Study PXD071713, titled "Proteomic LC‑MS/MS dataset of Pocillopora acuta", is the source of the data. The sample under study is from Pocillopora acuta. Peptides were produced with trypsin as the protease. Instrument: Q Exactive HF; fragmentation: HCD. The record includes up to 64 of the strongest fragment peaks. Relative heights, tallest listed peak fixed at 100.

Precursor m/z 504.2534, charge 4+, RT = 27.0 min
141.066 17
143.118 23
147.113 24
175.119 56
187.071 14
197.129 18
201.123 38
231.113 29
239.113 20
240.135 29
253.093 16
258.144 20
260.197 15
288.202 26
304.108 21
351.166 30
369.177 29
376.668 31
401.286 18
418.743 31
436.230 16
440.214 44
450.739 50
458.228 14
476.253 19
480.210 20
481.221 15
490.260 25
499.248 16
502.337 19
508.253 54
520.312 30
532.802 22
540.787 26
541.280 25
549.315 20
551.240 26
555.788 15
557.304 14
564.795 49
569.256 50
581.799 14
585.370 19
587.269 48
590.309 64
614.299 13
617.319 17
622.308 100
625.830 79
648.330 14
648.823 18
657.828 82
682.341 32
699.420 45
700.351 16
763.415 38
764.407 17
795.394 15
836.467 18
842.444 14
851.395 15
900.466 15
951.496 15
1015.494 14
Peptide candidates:
1) EKEAEIADLDHNM(+15.99)TLLR (almost certain, 99%)
Modifications: oxidation on M13
Chemical formula: C84H140N24O31S
Calculated mass: 2012.9837 Da
Error: +0.4 ppm
Bond coverage: 13 of 16
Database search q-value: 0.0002
Source protein: Uncharacterized protein (pdam_00001018, A0A3M6T619)
Residues the ladder does not order: E1-K2, E3-A4, N12-M13
Peaks accounted for:
- 175.119: y1
- 187.071: int AD
- 240.135: b2-H2O
- 253.093: int DH
- 258.144: b2
- 288.202: y2
- 369.177: b3-H2O
- 401.286: y3
- 418.743: y7-CH4SO++
- 440.214: b4-H2O
- 450.739: y7++
- 458.228: b4
- 476.253: y8-CH4SO++
- 499.248: y8-H2O++
- 502.337: y4
- 508.253: y8++
- 555.788: y9-H2O++
- 564.795: y9++
- 569.256: b5-H2O
- 585.370: y5-CH4SO
- 587.269: b5
- 590.309: y10-CH4SO++
- 622.308: y10++
- 625.830: y11-CH4SO++
- 648.823: y11-H2O++
- 657.828: y11++
- 682.341: b6-H2O
- 700.351: b6
- 763.415: y6
- 900.466: y7
- 951.496: y8-CH4SO
- 1015.494: y8